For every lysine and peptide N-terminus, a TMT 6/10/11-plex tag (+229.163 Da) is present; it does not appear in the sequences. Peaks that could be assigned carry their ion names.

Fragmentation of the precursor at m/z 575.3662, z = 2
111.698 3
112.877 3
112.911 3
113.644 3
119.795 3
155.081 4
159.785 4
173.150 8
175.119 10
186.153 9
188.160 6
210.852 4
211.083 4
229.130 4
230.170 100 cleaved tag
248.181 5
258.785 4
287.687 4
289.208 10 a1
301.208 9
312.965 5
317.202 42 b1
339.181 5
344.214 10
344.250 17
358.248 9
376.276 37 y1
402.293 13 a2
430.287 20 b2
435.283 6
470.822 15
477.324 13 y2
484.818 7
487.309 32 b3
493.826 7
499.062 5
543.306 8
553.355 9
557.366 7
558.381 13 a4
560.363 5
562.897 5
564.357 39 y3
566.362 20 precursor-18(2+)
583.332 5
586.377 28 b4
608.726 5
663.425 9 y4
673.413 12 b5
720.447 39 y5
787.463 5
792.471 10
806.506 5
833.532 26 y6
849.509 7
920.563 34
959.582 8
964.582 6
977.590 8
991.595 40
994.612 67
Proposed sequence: SLGVSTK
Reliability: confident
Alternatives: none found
PTMs: only the fixed ones; Chemical formula: C45[13C]8H94N10[15N]2O15; Calculated mass: 1148.7171 Da; Share of listed intensity explained: 53%; Bonds covered: 6 of 6; Neutral mass: 1148.718 Da; Order not shown by the fragments: none

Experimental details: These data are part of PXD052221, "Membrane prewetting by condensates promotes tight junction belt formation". Species: Canis lupus familiaris. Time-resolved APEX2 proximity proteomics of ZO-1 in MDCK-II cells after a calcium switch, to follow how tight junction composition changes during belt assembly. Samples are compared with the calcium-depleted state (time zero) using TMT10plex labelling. Conditions of this sample: strain: MDCK-II. The protease used was trypsin. For these measurements the instrument was Orbitrap Fusion Lumos.